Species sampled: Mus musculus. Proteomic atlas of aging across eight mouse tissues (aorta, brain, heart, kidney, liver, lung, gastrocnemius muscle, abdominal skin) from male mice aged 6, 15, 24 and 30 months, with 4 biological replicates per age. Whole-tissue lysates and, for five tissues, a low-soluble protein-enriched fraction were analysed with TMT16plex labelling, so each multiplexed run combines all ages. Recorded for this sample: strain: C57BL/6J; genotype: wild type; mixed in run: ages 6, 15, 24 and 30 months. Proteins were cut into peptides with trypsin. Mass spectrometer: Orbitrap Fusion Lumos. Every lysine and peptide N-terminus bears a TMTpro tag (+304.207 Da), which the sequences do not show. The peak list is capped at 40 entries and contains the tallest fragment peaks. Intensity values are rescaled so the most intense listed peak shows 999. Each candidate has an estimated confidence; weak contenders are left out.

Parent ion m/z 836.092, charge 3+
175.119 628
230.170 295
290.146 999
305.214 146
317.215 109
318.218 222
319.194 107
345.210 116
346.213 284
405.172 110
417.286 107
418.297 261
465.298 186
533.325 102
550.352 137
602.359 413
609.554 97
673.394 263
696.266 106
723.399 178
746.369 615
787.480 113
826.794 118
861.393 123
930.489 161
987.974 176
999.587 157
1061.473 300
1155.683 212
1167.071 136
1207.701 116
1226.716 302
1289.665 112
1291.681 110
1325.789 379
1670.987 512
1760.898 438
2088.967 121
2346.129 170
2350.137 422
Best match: IDW[Dioxidation]FKDEADVLEDDR
Confidence: 85%
Mods: dioxidation on W3
Cleavages seen: 9 of 14
Protein: Titin (Ttn, A2ASS6)
Protein positions: 18639-18653
Organism: Mus musculus
Order not fixed by the main ion series: W3-D6, E7-A8, L11-E12
Annotated peaks: {"290.146": "y2", "175.119": "y1", "746.369": "y6", "1760.898": "b9", "1061.473": "y9", "418.297": "b1", "723.399": "b6 2+", "930.489": "b10 2+", "305.214": "cleaved tag", "861.393": "y7", "2088.967": "y14", "405.172": "y3", "533.325": "b2"}